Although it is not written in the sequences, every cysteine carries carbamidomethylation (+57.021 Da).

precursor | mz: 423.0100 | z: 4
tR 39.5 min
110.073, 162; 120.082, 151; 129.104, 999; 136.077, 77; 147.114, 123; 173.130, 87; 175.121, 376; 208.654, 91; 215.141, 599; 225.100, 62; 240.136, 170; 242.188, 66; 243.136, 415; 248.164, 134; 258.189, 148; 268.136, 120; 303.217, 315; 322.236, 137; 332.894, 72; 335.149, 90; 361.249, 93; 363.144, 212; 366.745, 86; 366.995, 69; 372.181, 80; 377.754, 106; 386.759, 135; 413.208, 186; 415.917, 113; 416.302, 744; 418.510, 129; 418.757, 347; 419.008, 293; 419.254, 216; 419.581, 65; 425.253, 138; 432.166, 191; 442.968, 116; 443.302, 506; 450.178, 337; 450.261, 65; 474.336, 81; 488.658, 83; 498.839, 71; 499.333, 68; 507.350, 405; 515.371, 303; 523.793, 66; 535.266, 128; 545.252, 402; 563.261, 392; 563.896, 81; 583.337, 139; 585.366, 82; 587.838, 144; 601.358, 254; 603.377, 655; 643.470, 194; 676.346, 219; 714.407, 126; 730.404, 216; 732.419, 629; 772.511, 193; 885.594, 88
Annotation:
m/z 175.121: y1 +R
m/z 303.217: y2 +K
m/z 416.302: y3 +L
m/z 208.654: y3(2+)
m/z 515.371: y4 +V
m/z 258.189: y4(2+)
m/z 643.470: y5 +K
m/z 322.236: y5(2+)
m/z 772.511: y6 +E
m/z 386.759: y6(2+)
m/z 885.594: y7 +I
m/z 443.302: y7(2+)
m/z 507.350: y8(2+) +K
m/z 563.896: y9(2+) +L
m/z 442.968: y11(3+) +SI
m/z 488.658: y12(3+) +H
m/z 366.745: y12(4+)
m/z 363.144: b3 +(pyro)-QNH
m/z 450.178: b4 +S
m/z 563.261: b5 +I
m/z 676.346: b6 +L
m/z 523.793: b9(2+) +KIE
m/z 587.838: b10(2+) +K
m/z 425.253: b11(3+) +V
m/z 377.754: y6-H2O(2+)
m/z 498.839: y8-NH3(2+)
m/z 432.166: b4-H2O
m/z 545.252: b5-H2O
m/z 450.261: b8-H2O(2+)
m/z 335.149: a3
m/z 535.266: a5
m/z 418.510: precursor-H2O(4+)
m/z 418.757: precursor-NH3(4+)
m/z 215.141: internal IE-CO
m/z 225.100: internal HS
m/z 242.188: internal LK
m/z 243.136: internal IE
m/z 110.073: imm H
m/z 366.995: y12(4+) isotope
m/z 419.008: precursor-NH3(4+) isotope
Peptide call: (pyro)-QNHSILKIEKVLKR
ID confidence: 99%
Also possible: nothing close
Precursor error: +0.7 ppm; Cleavages seen: 12 of 13; Source protein: BAG family molecular chaperone regulator 5 (BAG5, Q9UL15); Residues: 272-285; Taxon: Homo sapiens; Precursor neutral mass: 1688.011 Da; Residues whose order the peaks leave open: Q1-N2

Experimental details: Material from Homo sapiens was analysed. Peptides were generated by digestion with trypsin. Method used for fragmentation: HCD.